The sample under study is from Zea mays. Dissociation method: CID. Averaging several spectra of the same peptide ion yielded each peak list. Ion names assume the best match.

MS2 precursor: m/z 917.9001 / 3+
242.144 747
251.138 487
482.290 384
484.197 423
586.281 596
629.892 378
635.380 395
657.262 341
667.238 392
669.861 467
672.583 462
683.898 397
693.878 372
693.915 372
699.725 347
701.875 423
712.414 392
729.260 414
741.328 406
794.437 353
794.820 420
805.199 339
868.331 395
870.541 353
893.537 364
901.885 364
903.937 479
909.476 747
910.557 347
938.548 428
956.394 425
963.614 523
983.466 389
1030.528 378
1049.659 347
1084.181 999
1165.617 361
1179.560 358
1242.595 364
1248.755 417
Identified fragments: 963.614 [y18(2+)]; 1084.181 [y21(2+)]
Best match: SGIGGGGVAGIIISLLVVGSVVAFLVIKR
Conf.: low